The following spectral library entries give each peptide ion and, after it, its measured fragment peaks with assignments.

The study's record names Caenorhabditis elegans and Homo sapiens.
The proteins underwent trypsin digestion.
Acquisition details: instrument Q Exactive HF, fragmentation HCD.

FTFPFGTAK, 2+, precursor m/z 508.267
  72.081	18
  74.061	4 "imm(T)"
  84.045	6
  84.081	7 "imm(K-NH3)"
  86.097	49
  101.071	3
  102.055	5
  110.072	9
  120.081	100 "imm(F)"
  129.066	4
  129.102	12 "y1-H2O"
  130.087	8 "y1-NH3"
  136.076	11
  141.102	2
  144.102	3
  147.113	12 "y1"
  159.076	4 "int. GT"
  159.092	3
  169.097	2
  169.133	4
  173.129	5
  175.119	4
  176.107	22
  183.150	4
  185.164	3
  186.090	4
  187.071	2
  187.107	3
  187.144	8
  197.129	6
  199.180	2
  201.124	6 "y2-NH3"
  211.144	2
  215.103	3
  215.139	11
  217.082	2
  217.134	6 "int. FP-CO"
  218.149	3 "y2"
  221.129	24 "a2"
  226.119	2
  229.118	2
  231.113	15 "b2-H2O"
  233.164	4
  240.097	3
  243.134	3
  245.129	4 "int. FP"
  249.124	9 "b2"
  258.144	2
  260.196	4
  300.155	4
  302.148	3 "int. PFG"
  310.673	10 "y6²⁺"
  358.209	2 "y4-H2O"
  376.220	7 "y4"
  385.189	3
  403.197	3 "int. PFGT"
  456.223	2
  474.231	2
  523.285	6 "y5"
  560.348	2
  602.328	2 "y6-H2O"
  620.341	22 "y6"
  764.432	2
  767.409	8 "y7"
How sure: very strong, 99%